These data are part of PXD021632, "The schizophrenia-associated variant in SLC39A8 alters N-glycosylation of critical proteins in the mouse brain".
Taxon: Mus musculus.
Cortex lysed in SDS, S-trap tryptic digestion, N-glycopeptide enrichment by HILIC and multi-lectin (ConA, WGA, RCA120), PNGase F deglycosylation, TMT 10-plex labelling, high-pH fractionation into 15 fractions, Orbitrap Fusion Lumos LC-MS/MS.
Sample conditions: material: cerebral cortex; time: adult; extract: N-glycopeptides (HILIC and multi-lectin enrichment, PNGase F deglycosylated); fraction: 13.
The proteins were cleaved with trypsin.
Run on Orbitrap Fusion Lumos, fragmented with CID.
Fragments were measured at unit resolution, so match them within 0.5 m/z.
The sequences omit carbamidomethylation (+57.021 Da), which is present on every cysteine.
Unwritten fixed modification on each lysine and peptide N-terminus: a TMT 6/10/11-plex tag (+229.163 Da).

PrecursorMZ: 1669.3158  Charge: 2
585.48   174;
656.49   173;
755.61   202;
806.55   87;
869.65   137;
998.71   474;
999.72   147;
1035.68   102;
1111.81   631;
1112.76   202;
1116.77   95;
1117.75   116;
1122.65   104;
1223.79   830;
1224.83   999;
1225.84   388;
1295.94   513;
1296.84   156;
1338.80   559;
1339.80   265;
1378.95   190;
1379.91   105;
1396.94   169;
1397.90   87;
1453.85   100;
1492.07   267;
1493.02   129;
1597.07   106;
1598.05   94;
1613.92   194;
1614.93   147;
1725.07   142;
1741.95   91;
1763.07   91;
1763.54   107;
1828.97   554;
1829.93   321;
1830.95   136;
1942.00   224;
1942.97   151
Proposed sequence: NIQAVNEIIATLSQCN(deam)DTSSAAMVQCLR
Probability: 0.95
Modified residues: deamidation on N16
Elemental formula: C134[13C]4H234N39[15N]O49S3
Monoisotopic mass: 3336.6315 Da
Explained intensity: 92%
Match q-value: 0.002
Protein's organism: Mus musculus
Residues the ladder does not order: N1-Q3, S20-A22, M23-R28
Ions assigned:
| m/z | ion |
|---|---|
| 806.55 | y6 |
| 1035.68 | y9 |
| 1122.65 | y10 |
| 1223.79 | y11 |
| 1338.80 | y12 |
| 1453.85 | y13 |
| 1613.92 | y14 |
| 1741.95 | y15 |
| 1828.97 | y16 |
| 1942.00 | y17 |
| 585.48 | b3 |
| 656.49 | b4 |
| 755.61 | b5 |
| 869.65 | b6 |
| 998.71 | b7 |
| 1111.81 | b8 |
| 1224.83 | b9 |
| 1295.94 | b10 |
| 1396.94 | b11 |
| 1597.07 | b13 |
| 1725.07 | b14 |
| 1378.95 | b11-H2O |
| 1492.07 | b12-H2O |
| 999.72 | b7 isotope |
| 1112.76 | b8 isotope |
| 1225.84 | b9 isotope |
| 1296.84 | b10 isotope |
| 1339.80 | y12 isotope |
| 1397.90 | b11 isotope |
| 1598.05 | b13 isotope |
| 1614.93 | y14 isotope |
| 1829.93 | y16 isotope |
| 1942.97 | y17 isotope |